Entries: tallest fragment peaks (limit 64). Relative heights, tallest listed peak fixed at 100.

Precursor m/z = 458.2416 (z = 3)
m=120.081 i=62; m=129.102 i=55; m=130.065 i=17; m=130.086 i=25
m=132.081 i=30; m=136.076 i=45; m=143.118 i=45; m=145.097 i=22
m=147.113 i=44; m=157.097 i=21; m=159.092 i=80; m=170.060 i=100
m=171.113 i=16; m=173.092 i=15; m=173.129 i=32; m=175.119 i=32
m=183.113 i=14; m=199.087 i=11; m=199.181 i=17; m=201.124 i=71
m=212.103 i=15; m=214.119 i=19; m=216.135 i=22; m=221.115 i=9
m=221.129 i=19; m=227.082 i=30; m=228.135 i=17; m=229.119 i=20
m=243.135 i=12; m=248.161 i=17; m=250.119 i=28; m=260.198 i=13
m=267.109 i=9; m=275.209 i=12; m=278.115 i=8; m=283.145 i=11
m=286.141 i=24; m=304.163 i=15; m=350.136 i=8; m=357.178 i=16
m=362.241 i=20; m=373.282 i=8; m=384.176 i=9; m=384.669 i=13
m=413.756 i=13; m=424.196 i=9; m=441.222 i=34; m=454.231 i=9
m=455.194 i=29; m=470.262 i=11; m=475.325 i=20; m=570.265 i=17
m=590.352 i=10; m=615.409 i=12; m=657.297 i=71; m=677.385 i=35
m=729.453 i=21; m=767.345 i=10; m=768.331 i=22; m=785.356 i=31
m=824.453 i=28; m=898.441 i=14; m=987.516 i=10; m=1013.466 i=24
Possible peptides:
- ATVNYFSDLSKK	99%
Mods: none | Chemical formula: C62H97N15O20 | Calculated mass: 1371.7034 Da | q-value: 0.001 | Protein match: DUF5105 domain-containing protein (HMPREF0397_0337, D5RAV2) | Position in protein: 114-125 | Organism: Fusobacterium nucleatum | Precursor neutral mass: 1371.703 Da | Order taken from the database: A1-T2, V3-N4
Assigned peaks: 120.08 is imm. F, 129.10 is y1-H2O, 130.09 is y1-NH3, 136.08 is imm. Y, 145.10 is a2, 147.11 is y1, 173.09 is b2, 275.21 is y2, 350.14 is FSD internal, 362.24 is y3, 475.33 is y4, 590.35 is y5, 677.39 is y6, 824.45 is y7, 987.52 is y8
Likely co-fragmented peptide: WGIDLQSEHER/3 at m/z 457.22, with 175.12 is y1, 304.16 is y2, 441.22 is y3, 570.27 is y4, 657.30 is y5, 785.36 is y6, 898.44 is y7, 1013.47 is y8

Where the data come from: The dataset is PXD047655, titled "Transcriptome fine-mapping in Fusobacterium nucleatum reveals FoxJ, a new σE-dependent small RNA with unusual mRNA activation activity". The sample analysed here came from Fusobacterium nucleatum subsp. nucleatum ATCC 23726. Sample details: strain: ATCC 23726; material: cells; genome: NZ_CP028109.1. For digestion, trypsin was used. Run on Orbitrap Fusion, fragmented with HCD.